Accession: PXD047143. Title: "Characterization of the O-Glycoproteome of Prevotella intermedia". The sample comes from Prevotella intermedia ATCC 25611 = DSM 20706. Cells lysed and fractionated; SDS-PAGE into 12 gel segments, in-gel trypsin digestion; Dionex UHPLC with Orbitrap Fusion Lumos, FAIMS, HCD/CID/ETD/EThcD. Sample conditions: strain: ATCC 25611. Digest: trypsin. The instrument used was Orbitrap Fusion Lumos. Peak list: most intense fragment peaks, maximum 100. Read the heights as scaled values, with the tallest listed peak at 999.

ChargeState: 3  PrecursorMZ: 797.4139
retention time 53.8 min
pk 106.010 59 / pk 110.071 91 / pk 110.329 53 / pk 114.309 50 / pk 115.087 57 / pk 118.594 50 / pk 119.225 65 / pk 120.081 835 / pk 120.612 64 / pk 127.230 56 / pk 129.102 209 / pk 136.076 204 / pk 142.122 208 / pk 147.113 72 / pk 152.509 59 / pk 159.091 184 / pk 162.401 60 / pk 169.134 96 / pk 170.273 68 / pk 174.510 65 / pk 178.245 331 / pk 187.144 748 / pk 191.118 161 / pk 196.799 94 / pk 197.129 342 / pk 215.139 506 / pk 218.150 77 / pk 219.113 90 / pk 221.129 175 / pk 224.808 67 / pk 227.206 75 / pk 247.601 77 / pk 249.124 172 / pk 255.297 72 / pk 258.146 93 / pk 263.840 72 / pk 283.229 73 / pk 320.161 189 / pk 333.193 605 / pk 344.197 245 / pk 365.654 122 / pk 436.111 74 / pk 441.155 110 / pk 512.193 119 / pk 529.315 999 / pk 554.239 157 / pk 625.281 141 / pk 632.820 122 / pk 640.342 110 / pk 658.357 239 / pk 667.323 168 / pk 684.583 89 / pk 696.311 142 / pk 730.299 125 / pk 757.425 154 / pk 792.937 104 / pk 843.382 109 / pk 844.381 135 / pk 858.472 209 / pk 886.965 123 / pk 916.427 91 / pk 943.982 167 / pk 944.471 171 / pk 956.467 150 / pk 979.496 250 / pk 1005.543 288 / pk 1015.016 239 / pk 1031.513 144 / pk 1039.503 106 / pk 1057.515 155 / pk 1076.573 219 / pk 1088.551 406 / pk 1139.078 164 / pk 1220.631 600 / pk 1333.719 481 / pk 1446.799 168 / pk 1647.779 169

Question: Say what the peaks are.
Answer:
ion	m/z
y1 +K	147.113
y2 +W	333.193
y4 +PV	529.315
y5 +E	658.357
y6 +V	757.425
y7 +T	858.472
y8 +F	1005.543
y9 +A	1076.573
y11 +GS	1220.631
y12 +I	1333.719
y13 +I	1446.799
y17^2	943.982
y18^2 +A	979.496
y19^2 +A	1015.016
y20^2 +F	1088.551
y21^2 +T	1139.078
b2 +IT	215.139
b10	1057.515
y1-H2O	129.102
y5-H2O	640.342
b2-H2O	197.129
b3-H2O	344.197
b10-H2O	1039.503
a2	187.144
internal FA-CO	191.118
internal FA	219.113
internal TF-CO	221.129
internal TF	249.124
internal IGS	258.146
internal TFA	320.161
internal DGMH	441.155
imm(H)	110.071
imm(F)	120.081
imm(W)	159.091

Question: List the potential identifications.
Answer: ITFAADGMHIIGSAFTVEPVWK
Certainty: very high, 99%

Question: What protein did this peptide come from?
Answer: T9SS C-terminal target domain-containing protein (CUB97_04810, A0A2M8M8U2), residues 47 to 68 (not unique: other genes encoding it, 8).

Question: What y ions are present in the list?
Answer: y1, y2, y4, y5, y6, y7, y8, y9, y11, y12, y13, y17, y18, y19, y20 and y21.